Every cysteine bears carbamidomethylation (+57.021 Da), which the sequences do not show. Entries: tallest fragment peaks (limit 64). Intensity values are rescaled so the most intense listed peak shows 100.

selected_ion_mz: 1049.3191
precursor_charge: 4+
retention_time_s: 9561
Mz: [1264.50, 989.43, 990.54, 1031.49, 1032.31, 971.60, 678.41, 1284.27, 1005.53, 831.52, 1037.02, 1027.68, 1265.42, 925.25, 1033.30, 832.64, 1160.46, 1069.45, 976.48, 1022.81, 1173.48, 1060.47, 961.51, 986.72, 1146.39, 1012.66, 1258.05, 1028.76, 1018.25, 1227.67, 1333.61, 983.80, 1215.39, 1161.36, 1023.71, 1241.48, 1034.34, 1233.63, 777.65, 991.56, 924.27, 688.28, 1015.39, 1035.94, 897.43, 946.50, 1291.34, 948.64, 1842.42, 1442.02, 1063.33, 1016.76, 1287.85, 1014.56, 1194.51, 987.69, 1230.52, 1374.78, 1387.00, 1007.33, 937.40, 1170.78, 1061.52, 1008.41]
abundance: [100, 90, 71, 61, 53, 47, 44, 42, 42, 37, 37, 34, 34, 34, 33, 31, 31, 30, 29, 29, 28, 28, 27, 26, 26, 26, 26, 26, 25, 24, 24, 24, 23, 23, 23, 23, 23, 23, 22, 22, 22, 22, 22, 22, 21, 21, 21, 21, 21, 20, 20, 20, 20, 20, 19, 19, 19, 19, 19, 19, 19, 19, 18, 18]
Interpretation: LSLYTALGGIPPEQLLPVMLDVGTNNEALLNDPLYIGLR at M+1
ID confidence: about even
Not ruled out: LSLYTALGGIPPEQLLPVMLDVGTNN[Deamidated]EALLNDPLYIGLR - less likely; LSLYTALGGIPPEQLLPVMLDVGTN[Deamidated]NEALLNDPLYIGLR - less likely
Peaks accounted for (first sequence):
831.52,y7
946.50,y8
961.51,a10
986.72,y18^2
989.43,b10
990.54,b10 M+1
1060.47,y9
1061.52,y9 M+1
1173.48,y10
1215.39,y22^2
1264.50,y23^2

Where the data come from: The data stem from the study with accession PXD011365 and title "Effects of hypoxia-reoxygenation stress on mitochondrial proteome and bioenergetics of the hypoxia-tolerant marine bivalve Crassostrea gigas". The biological source of the sample is Magallana gigas. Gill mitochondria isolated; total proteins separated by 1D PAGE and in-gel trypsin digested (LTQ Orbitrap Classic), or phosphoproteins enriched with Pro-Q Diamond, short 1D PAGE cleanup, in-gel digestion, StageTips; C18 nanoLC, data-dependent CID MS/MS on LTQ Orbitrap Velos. Conditions of this sample: material: gill mitochondria; extract: phosphoprotein-enriched mitochondrial proteins. Enzyme used for proteolysis: trypsin. MS2 fragmentation method: CID. Fragment m/z values are accurate only to about 0.5.